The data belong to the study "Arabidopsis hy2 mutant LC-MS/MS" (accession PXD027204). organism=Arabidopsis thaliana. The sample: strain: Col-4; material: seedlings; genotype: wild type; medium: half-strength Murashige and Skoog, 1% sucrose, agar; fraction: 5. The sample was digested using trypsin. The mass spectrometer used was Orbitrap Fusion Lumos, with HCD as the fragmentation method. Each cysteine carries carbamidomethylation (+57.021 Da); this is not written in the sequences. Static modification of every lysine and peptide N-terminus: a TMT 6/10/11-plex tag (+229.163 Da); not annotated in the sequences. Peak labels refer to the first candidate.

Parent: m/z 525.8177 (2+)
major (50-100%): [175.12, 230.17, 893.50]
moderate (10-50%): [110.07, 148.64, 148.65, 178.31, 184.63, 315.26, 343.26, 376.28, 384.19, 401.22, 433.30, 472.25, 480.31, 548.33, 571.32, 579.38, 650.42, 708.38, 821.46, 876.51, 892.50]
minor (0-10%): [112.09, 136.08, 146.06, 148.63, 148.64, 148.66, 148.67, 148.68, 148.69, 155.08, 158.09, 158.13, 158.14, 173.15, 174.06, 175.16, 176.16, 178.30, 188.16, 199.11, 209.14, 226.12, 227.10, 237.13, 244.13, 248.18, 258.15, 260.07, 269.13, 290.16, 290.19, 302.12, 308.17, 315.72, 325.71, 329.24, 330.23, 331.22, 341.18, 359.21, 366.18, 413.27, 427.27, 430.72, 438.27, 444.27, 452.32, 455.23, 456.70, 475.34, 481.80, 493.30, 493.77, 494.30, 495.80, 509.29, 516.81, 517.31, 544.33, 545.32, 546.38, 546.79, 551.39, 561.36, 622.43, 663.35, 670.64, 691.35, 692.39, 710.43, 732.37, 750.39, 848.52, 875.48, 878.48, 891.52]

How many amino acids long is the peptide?
7 residues in total.

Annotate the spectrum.
Imm-H	110.07
Imm-R-NH3	112.09
y1-NH3	158.09
y1	175.12
cleaved tag	230.17
int. HVA	308.17
a1	315.26
b4++	325.71
b1	343.26
y3-NH3	384.19
y3	401.22
a2	452.32
y4-NH3	455.23
y4	472.25
b2	480.31
prec-H2O++	516.81
prec-NH3++	517.31
a3	551.39
y5	571.32
b3	579.38
a4	622.43
b4	650.42
y6-NH3	691.35
y6	708.38
a6	848.52
b6	876.51

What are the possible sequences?
1) LHVAPER (95%)